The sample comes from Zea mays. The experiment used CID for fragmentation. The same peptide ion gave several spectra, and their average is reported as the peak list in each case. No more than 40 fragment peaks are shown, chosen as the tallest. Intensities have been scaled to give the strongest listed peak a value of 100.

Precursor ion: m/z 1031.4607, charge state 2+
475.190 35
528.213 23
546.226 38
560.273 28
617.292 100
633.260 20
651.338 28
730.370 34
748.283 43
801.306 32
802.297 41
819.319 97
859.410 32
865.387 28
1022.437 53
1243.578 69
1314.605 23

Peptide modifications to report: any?
No, nothing to report.

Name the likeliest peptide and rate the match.
MNSAAASDAPEGTELGPNSSR 0.99

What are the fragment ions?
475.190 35 b5
528.213 23 b6-H2O
546.226 38 b6
560.273 28 y5
617.292 100 y6
633.260 20 b7
651.338 28 ?
730.370 34 y7
748.283 43 b8
801.306 32 b9-H2O
802.297 41 b9-NH3
819.319 97 b9
859.410 32 y8
865.387 28 y18++
1022.437 53 p-H2O++
1243.578 69 y12
1314.605 23 y13

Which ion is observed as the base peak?
m/z 617.292 is due to y6, that is, the last 6 residues (GPNSSR), charge 1+.

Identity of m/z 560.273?
m/z 560.273 is identified as y5, representing the last 5 residues (PNSSR), charge 1+.

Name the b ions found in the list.
b5, b6, b7, b8 and b9.

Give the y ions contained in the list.
y5, y6, y7, y8, y12, y13 and y18.